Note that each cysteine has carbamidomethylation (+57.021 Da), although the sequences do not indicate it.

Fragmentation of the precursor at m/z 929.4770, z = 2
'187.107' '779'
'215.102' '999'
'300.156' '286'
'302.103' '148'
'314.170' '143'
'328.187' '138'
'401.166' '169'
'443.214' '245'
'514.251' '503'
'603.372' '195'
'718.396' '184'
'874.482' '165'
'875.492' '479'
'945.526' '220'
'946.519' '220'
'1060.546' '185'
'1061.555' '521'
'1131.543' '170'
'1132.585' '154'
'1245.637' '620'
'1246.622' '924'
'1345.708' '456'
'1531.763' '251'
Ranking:
1. DVLDAVNADAGVDLTELK (prob. 99%)
Monoisotopic mass: 1856.9367 Da | Backbone bonds with an ion: 10 of 17 | Protein: Glycerol kinase GlpK (glpK, A0ACD4B1M4)
Ions assigned:
'187.107' '779' a2
'215.102' '999' b2
'300.156' '286' int(LDA)
'302.103' '148' ?
'314.170' '143' ?
'328.187' '138' b3
'401.166' '169' ?
'443.214' '245' b4
'514.251' '503' b5
'603.372' '195' y5
'718.396' '184' y6
'874.482' '165' y8
'875.492' '479' ?
'945.526' '220' y9
'946.519' '220' ?
'1060.546' '185' y10
'1061.555' '521' ?
'1131.543' '170' ?
'1132.585' '154' ?
'1245.637' '620' y12
'1246.622' '924' ?
'1345.708' '456' ?
'1531.763' '251' ?

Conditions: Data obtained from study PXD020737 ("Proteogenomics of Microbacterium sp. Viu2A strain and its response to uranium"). Taxon: Microbacterium sp. The peptides come from proteins digested with trypsin. Mass spectrometer used: Q Exactive HF.